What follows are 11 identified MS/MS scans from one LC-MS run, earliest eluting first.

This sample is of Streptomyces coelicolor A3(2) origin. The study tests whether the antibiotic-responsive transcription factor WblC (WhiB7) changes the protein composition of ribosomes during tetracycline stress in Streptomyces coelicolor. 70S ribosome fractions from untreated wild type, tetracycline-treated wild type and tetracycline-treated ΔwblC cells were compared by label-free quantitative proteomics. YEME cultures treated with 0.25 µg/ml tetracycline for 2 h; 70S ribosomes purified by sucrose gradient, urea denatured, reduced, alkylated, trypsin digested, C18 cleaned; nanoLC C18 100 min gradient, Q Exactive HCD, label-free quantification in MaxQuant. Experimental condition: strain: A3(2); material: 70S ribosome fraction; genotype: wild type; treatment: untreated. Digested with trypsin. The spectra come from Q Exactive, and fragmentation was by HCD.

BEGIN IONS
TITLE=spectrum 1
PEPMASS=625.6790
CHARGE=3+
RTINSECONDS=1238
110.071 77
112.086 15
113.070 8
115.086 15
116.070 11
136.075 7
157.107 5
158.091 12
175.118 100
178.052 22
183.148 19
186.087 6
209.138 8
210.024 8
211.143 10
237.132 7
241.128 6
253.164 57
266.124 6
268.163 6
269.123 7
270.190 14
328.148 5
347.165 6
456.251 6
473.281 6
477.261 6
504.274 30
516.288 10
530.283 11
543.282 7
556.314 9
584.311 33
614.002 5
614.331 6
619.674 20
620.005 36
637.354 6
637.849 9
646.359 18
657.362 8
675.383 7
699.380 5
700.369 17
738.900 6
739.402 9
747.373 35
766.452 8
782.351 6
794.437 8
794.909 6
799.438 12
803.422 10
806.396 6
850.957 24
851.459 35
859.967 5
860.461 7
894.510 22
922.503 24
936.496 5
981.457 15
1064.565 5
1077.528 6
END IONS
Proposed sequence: LREGQPIGAHVTLRGDR
Estimated confidence: high
Modifications: none | Bonds covered: 10 of 16
Identified fragments:
- 110.071: immonium H
- 112.086: immonium R-NH3
- 157.107: y1-H2O
- 158.091: y1-NH3
- 175.118: y1
- 183.148: internal PI-CO
- 186.087: internal GQ
- 209.138: internal HV-CO
- 211.143: internal PI
- 237.132: internal HV
- 253.164: b2-NH3
- 266.124: internal GAH
- 268.163: internal PIG
- 270.190: b2
- 347.165: y3
- 456.251: b4
- 477.261: y8^2+
- 504.274: y9-NH3^2+
- 530.283: b10^2+
- 556.314: a5
- 584.311: b5
- 619.674: prec-H2O^3+
- 620.005: prec-NH3^3+
- 637.354: y12-H2O^2+
- 637.849: y12-NH3^2+
- 646.359: y12^2+
- 699.380: y6-H2O
- 700.369: y6-NH3
- 738.900: y14^2+
- 739.402: y14^2+ isotope
- 766.452: a7
- 794.437: b7
- 794.909: y15-NH3^2+
- 799.438: y7-NH3
- 803.422: y15^2+
- 850.957: b16^2+
- 851.459: b8
- 894.510: a9
- 922.503: b9
- 936.496: y8-NH3

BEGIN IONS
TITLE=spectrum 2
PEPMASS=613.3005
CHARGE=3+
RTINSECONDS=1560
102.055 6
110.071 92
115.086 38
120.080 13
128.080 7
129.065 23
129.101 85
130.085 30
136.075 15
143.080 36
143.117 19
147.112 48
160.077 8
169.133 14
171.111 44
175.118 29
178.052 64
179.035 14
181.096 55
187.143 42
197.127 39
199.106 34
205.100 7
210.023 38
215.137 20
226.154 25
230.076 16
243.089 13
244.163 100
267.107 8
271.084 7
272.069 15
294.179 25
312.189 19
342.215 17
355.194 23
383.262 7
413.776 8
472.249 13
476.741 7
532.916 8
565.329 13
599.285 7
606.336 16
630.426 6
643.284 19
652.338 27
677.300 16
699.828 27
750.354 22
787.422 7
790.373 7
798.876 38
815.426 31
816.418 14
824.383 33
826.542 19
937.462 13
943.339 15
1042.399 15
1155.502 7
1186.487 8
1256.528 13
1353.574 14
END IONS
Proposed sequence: AAVPTLVAC(cam)ERC(cam)HEPK
Estimated confidence: high
Modifications: carbamidomethylation on C9 and carbamidomethylation on C12 | Bonds covered: 8 of 15
Identified fragments:
- 102.055: immonium E
- 110.071: immonium H
- 115.086: a2
- 129.101: y1-H2O
- 130.085: y1-NH3
- 143.080: b2
- 147.112: y1
- 226.154: y2-H2O
- 244.163: y2
- 294.179: internal PTL-H2O
- 312.189: internal PTL
- 355.194: y3-H2O
- 643.284: y10^2+
- 699.828: y11^2+
- 750.354: y12^2+
- 790.373: y13-NH3^2+
- 798.876: y13^2+
- 1186.487: y9

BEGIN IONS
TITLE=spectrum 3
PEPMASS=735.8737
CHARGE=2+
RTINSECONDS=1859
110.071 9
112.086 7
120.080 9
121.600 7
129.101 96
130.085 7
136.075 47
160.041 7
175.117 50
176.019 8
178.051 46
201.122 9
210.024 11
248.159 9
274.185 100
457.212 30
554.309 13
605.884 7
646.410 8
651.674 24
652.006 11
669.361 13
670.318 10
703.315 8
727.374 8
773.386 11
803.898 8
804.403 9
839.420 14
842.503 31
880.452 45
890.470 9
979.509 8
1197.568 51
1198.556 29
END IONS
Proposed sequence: NRADVLVGPC(cam)DVR
Estimated confidence: fairly high
Modifications: carbamidomethylation on C10 | Bonds covered: 5 of 12
Identified fragments:
- 112.086: immonium R-NH3
- 175.117: y1
- 274.185: y2
- 457.212: b4
- 669.361: b6
- 703.315: y6
- 1197.568: b11

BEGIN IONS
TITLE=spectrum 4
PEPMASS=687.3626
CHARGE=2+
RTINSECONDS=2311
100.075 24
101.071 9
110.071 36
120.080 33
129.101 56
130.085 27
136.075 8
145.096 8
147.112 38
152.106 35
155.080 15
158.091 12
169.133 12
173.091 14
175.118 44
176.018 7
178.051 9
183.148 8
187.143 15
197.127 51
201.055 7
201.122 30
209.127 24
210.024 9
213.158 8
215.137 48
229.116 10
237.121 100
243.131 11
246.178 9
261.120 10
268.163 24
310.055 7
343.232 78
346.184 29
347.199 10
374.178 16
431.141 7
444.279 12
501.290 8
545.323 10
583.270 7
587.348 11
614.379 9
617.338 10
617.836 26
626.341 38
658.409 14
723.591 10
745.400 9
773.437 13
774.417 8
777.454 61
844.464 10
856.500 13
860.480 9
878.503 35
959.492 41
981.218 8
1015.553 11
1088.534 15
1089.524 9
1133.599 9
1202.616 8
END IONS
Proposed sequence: ATLEDADITTPVK
Estimated confidence: fairly high
Modifications: none | Bonds covered: 11 of 12
Identified fragments:
- 129.101: y1-H2O
- 130.085: y1-NH3
- 145.096: a2
- 147.112: y1
- 155.080: b2-H2O
- 173.091: b2
- 246.178: y2
- 268.163: b3-H2O
- 343.232: y3
- 444.279: y4
- 545.323: y5
- 583.270: b6-H2O
- 658.409: y6
- 773.437: y7
- 844.464: y8
- 959.492: y9
- 1088.534: y10

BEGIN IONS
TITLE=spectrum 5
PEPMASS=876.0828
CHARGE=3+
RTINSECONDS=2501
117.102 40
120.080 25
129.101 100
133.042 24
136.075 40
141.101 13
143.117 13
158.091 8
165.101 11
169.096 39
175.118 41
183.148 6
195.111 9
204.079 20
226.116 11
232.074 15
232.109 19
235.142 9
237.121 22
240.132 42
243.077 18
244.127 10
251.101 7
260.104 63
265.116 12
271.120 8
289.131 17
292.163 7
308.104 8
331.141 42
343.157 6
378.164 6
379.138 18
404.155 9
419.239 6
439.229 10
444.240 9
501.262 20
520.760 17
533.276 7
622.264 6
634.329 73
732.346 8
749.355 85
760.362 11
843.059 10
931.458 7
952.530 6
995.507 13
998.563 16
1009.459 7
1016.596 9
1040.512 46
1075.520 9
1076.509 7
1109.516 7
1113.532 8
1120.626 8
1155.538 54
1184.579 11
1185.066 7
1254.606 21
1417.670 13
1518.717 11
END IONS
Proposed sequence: VC(cam)AFC(cam)KDKVTYVDYKDTNMLR
Estimated confidence: high
Modifications: carbamidomethylation on C2 and carbamidomethylation on C5 | Bonds covered: 14 of 20
Identified fragments:
- 120.080: immonium F
- 133.042: immonium C(cam)
- 136.075: immonium Y
- 158.091: y1-NH3
- 175.118: y1
- 204.079: internal C(cam)A-CO
- 232.074: internal C(cam)A
- 232.109: a2
- 237.121: internal TY-CO
- 244.127: internal KD
- 260.104: b2
- 265.116: internal TY
- 289.131: internal C(cam)K
- 292.163: internal YK
- 308.104: internal FC(cam)
- 331.141: b3
- 378.164: internal YVD
- 379.138: internal C(cam)AF
- 404.155: internal C(cam)KD
- 419.239: y3
- 439.229: y7^2+
- 444.240: internal DKVT
- 520.760: y8^2+
- 634.329: y5
- 749.355: y6
- 843.059: y20^3+
- 1009.459: b8
- 1040.512: y8
- 1155.538: y9
- 1254.606: y10
- 1417.670: y11
- 1518.717: y12

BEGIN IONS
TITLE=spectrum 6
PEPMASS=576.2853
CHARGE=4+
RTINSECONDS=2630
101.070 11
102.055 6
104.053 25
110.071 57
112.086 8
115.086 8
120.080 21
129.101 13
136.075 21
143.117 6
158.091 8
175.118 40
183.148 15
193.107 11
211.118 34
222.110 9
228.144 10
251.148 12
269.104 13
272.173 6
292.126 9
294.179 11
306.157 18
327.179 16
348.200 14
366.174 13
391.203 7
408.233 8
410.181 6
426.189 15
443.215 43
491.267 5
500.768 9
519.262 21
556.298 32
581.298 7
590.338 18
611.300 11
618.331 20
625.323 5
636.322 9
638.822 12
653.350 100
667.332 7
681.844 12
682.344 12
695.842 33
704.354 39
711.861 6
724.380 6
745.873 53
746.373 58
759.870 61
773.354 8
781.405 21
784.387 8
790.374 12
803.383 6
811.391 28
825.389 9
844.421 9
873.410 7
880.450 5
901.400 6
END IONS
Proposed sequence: ARYQVPERFEGGQMPLHMR
Estimated confidence: high
Modifications: none | Bonds covered: 15 of 18
Identified fragments:
- 101.070: immonium Q
- 102.055: immonium E
- 104.053: immonium M
- 110.071: immonium H
- 112.086: immonium R-NH3
- 120.080: immonium F
- 136.075: immonium Y
- 158.091: y1-NH3
- 175.118: y1
- 211.118: b2-NH3
- 222.110: y3^2+
- 228.144: b2
- 251.148: internal LH
- 269.104: internal HM
- 292.126: internal YQ
- 306.157: y2
- 327.179: y5^2+
- 348.200: internal PLH
- 391.203: b3
- 426.189: y3-NH3
- 443.215: y3
- 491.267: a4
- 500.768: b8^2+
- 519.262: b4
- 556.298: y4
- 590.338: a5
- 618.331: b5
- 636.322: y5-NH3
- 638.822: b10^2+
- 653.350: y5
- 667.332: b11^2+
- 695.842: b12^2+
- 759.870: b13^2+
- 784.387: y6
- 825.389: b14^2+
- 844.421: b7

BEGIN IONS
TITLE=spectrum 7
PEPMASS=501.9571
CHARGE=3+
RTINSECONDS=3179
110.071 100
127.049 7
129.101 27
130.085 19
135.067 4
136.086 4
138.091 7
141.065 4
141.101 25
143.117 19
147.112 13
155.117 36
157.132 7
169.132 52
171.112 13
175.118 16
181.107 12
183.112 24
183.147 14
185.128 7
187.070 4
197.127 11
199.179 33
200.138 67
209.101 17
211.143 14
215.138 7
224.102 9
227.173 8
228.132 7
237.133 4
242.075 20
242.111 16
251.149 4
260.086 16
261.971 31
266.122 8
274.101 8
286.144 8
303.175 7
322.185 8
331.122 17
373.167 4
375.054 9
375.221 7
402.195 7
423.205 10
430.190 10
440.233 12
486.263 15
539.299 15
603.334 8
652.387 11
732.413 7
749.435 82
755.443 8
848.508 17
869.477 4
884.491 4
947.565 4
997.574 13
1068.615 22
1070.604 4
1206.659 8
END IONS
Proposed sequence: ILGSDAVVPLVHQR
Estimated confidence: high
Modifications: none | Bonds covered: 9 of 13
Identified fragments:
- 110.071: immonium H
- 175.118: y1
- 199.179: a2
- 227.173: b2
- 242.075: internal GSD-H2O
- 260.086: internal GSD
- 274.101: internal SDA
- 286.144: y2-NH3
- 303.175: y2
- 331.122: internal GSDA
- 373.167: internal LGSD
- 375.221: y6^2+
- 423.205: y3-NH3
- 440.233: y3
- 539.299: y4
- 652.387: y5
- 732.413: y6-NH3
- 749.435: y6
- 848.508: y7
- 947.565: y8

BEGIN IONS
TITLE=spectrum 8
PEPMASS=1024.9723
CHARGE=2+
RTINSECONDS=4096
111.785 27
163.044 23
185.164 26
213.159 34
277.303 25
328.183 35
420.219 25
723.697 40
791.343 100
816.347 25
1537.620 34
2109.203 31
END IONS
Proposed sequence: VLDALQTDELC(cam)PC(cam)NWSK
Estimated confidence: fairly high
Modifications: carbamidomethylation on C11 and carbamidomethylation on C13 | Bonds covered: 5 of 16
Identified fragments:
- 185.164: a2
- 213.159: b2
- 328.183: b3
- 420.219: y3
- 791.343: y6
- 1537.620: y12

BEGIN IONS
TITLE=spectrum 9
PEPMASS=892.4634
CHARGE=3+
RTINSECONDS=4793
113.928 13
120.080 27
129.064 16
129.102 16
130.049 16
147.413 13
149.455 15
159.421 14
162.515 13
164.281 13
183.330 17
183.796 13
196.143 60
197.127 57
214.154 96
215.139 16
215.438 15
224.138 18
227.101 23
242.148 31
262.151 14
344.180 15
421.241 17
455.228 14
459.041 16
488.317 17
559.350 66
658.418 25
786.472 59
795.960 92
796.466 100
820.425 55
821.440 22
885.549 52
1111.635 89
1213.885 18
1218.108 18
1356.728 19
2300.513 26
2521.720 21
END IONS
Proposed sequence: QIITEFGTKEGDTGSPEVQVALLSR
Estimated confidence: fairly high
Modifications: none | Bonds covered: 9 of 24
Identified fragments:
- 120.080: immonium F
- 197.127: internal IT-H2O
- 214.154: a2
- 215.139: internal IT
- 224.138: b2-H2O
- 227.101: internal PE
- 242.148: b2
- 262.151: y2
- 344.180: internal ITE
- 488.317: y4
- 559.350: y5
- 658.418: y6
- 786.472: y7
- 820.425: y16-H2O^2+
- 885.549: y8
- 1111.635: y10
- 1356.728: y13

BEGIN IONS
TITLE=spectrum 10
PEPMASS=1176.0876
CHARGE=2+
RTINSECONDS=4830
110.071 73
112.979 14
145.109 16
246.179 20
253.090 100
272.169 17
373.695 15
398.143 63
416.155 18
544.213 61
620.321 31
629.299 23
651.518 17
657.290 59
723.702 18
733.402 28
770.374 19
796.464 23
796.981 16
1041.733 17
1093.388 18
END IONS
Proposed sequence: HDYQILDTYEAGLVLSGTEVK
Estimated confidence: fairly high
Modifications: none | Bonds covered: 8 of 20
Identified fragments:
- 110.071: immonium H
- 246.179: y2
- 253.090: b2
- 398.143: b3-H2O
- 416.155: b3
- 544.213: b4
- 620.321: y6
- 629.299: a5
- 657.290: b5
- 733.402: y7
- 770.374: b6

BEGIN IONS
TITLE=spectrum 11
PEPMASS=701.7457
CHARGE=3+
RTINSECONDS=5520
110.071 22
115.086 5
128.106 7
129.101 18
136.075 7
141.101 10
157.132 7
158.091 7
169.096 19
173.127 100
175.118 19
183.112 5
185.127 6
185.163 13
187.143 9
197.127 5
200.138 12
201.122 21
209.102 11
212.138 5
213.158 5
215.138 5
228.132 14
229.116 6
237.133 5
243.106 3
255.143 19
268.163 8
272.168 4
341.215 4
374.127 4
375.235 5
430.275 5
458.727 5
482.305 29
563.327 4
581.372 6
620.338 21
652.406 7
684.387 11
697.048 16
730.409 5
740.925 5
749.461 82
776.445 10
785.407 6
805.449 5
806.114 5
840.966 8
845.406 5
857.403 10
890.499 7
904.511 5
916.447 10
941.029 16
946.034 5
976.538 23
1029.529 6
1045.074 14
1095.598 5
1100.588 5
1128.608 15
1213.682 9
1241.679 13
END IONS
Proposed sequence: LVPERGYELALIPAVPLPR
Estimated confidence: high
Modifications: none | Bonds covered: 8 of 18
Identified fragments:
- 136.075: immonium Y
- 158.091: y1-NH3
- 175.118: y1
- 185.163: a2
- 213.158: b2
- 255.143: y2-NH3
- 268.163: internal PAV
- 272.168: y2
- 375.235: y7^2+
- 482.305: y4
- 581.372: y5
- 652.406: y6
- 749.461: y7
- 946.034: y17^2+
- 1213.682: a11
- 1241.679: b11